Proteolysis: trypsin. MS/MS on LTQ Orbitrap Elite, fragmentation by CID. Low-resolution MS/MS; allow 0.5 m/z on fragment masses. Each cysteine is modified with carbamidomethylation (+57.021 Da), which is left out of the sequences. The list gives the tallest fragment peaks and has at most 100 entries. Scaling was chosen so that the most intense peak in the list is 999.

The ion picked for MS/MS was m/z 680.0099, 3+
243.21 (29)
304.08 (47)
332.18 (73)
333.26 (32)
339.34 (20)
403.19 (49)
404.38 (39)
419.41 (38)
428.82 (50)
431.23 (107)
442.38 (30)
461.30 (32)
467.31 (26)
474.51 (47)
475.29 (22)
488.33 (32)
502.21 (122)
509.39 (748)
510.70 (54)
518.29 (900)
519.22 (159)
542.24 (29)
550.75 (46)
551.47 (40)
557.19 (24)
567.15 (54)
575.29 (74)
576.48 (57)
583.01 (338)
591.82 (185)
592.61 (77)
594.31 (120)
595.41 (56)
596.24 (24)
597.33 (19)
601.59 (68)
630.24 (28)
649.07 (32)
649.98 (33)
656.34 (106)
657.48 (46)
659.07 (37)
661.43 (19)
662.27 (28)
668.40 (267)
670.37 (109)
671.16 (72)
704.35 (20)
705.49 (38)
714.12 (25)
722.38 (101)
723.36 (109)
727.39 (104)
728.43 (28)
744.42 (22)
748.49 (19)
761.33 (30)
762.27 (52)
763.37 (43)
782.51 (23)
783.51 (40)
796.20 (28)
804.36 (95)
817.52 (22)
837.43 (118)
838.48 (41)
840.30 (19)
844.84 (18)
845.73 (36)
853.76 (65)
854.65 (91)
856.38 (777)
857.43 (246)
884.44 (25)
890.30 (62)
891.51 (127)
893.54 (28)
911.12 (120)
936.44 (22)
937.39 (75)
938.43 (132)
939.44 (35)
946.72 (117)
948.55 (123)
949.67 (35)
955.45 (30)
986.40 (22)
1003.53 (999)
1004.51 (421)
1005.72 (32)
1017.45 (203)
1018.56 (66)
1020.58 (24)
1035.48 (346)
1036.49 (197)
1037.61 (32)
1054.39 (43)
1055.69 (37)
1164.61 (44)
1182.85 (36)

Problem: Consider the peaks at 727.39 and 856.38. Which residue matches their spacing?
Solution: It works out to 128.99, which fits glutamate (E) (residue mass 129.04).

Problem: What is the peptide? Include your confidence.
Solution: KGEIDIAEFPTDQYVNAK - 0.99

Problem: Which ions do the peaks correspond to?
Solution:
y3: 332.18
y4: 431.23
y5: 594.31
y6: 722.38
y7: 837.43
y8: 938.43
y9: 1035.48
y9^2: 518.29
y10^2: 591.82
y17^2: 955.45
b7: 727.39
b8: 856.38
b9: 1003.53
b9^2: 502.21
b10^2: 550.75
b14^2: 804.36
b16^2: 911.12
y6-18: 704.35
y9-18: 1017.45
y9-18^2: 509.39
y10-18^2: 583.01
b6 or y11^2: 656.34
b17^2 or y17-18^2: 946.72
y5 isotope: 595.41
b7 isotope: 728.43
b8 isotope: 857.43
y8 isotope: 939.44
b9 isotope: 1004.51
y9-18 isotope: 1018.56
y9 isotope: 1036.49

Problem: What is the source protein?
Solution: Peptide/nickel transport system substrate-binding protein (HNR31_003217, A0A7W0C114), residues 291 to 308.